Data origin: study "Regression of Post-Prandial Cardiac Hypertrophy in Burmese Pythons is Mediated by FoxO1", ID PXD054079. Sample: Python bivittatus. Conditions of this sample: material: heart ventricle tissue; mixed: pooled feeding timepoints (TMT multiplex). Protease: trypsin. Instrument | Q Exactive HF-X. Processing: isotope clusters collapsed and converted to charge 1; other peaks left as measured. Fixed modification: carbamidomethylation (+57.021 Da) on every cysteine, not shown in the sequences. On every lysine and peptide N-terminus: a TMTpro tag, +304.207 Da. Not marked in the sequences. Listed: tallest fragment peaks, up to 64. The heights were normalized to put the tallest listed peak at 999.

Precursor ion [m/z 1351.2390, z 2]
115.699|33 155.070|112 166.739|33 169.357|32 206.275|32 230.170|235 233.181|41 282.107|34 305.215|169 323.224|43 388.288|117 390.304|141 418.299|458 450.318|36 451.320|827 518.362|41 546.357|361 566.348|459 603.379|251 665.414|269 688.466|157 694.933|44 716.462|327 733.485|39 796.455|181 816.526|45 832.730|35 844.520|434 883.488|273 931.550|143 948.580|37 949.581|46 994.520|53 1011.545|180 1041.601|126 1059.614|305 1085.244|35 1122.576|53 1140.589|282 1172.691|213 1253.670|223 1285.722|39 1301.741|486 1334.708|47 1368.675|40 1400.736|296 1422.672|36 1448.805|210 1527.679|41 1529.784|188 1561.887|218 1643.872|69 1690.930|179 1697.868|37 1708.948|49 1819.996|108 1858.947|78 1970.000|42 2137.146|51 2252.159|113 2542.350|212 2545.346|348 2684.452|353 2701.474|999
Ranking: {"LQGLQSQLEFLEQSMVDK": 0.99}
Chemical formula: C107[13C]14H199N25[15N]4O37S; Calculated mass: 2700.4653 Da; Precursor mass error: -0.7 ppm; Intensity explained: 76%; Cleavages seen: 17 of 17; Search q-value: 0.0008; Observed mass: 2700.463 Da; Stretches of unproven order: none
Assigned peaks:
451.320	y1
566.348	y2
665.414	y3
796.455	y4
883.488	y5
1011.545	y6
1140.589	y7
1253.670	y8
1400.736	y9
1529.784	y10
418.299	b1
546.357	b2
603.379	b3
716.462	b4
844.520	b5
931.550	b6
1059.614	b7
1172.691	b8
1301.741	b9
1448.805	b10
1561.887	b11
1690.930	b12
994.520	y6-NH3
1122.576	y7-H2O
1041.601	b7-H2O
390.304	a1
518.362	a2
688.466	a4
816.526	a5
2701.474	p
305.215	tag ion